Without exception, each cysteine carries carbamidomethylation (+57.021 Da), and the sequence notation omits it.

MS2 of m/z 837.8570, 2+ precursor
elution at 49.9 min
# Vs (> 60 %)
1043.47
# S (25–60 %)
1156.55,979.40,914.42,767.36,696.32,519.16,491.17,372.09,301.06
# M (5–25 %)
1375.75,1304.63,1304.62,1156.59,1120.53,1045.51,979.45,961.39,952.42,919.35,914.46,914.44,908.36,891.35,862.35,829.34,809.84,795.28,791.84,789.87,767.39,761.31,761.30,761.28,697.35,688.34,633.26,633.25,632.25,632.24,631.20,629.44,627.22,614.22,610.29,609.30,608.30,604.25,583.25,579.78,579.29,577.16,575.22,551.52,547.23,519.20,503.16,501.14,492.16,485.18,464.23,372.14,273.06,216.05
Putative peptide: GY[+79.9663]AFIEFASFEDAK
Est. probability: 98%
Formula: C76H104N15O26P | Protein's organism: Homo sapiens
Fragment annotation: {"609.30": "y(5)", "696.32": "y(6)", "767.36": "y(7)", "914.42": "y(8)", "1043.47": "y(9)", "1156.55": "y(10)", "301.06": "b(2)", "372.09": "b(3)", "519.16": "b(4)", "632.25": "b(5)", "761.30": "b(6)", "908.36": "b(7)", "979.40": "b(8)", "961.39": "b(8)-H2O", "273.06": "a(2)", "491.17": "a(4)", "604.25": "a(5)", "829.34": "parent-NH3++"}

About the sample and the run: Biological source: Homo sapiens. The sample: strain: HEK293T; material: cell lysate; extract: TiO2 phosphopeptide enrichment. The digest was prepared with trypsin.